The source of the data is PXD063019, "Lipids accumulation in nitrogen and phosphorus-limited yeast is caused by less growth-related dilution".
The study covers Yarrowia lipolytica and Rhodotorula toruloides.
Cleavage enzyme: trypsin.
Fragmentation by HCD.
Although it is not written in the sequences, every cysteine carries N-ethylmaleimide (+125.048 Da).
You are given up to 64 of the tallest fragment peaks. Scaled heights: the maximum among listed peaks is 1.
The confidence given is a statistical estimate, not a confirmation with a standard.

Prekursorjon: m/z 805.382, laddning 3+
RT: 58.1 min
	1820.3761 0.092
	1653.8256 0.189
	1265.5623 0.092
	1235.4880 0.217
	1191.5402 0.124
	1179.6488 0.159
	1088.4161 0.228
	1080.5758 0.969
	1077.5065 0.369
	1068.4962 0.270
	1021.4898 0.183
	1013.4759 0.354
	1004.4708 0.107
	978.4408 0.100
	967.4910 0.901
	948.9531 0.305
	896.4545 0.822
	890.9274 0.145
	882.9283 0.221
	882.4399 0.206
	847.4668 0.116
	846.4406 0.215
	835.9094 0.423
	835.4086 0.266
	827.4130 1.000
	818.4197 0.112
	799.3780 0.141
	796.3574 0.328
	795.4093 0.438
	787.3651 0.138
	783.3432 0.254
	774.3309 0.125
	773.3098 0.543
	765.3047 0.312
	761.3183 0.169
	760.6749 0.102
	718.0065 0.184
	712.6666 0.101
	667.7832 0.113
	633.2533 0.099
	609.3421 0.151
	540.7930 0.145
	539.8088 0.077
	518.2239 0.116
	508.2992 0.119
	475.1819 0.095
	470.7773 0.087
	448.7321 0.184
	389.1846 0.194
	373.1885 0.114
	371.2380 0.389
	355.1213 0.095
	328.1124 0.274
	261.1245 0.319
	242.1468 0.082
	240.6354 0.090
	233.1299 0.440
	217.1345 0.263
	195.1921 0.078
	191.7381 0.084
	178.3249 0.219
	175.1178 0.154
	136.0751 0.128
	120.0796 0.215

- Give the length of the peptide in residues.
  Peptide length = 21 residues.

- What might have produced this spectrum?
  M(+15.99)LQQ(+0.98)DQPDDFVLATGETHPVR (firm, 99%)

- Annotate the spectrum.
  y1: 175.1178
y3: 371.2380
y4: 508.2992
y5: 609.3421
y7: 795.4093
y8: 896.4545
y8^2: 448.7321
y9: 967.4910
y10: 1080.5758
y10^2: 540.7930
y11: 1179.6488
y15: 1653.8256
y15^2: 827.4130
y17^2: 948.9531
y18^2: 1013.4759
y19^2: 1077.5065
b2: 261.1245
b3: 389.1846
b4: 518.2239
b5: 633.2533
b6: 761.3183
b9: 1088.4161
b10: 1235.4880
y16-H2O^2: 882.4399
y16-NH3^2: 882.9283
y18-H2O^2: 1004.4708
y19-H2O^2: 1068.4962
a2: 233.1299
precursor-H2O^3: 799.3780
LQ internal: 242.1468
PDD internal: 328.1124
PDDF internal: 475.1819
F immonium: 120.0796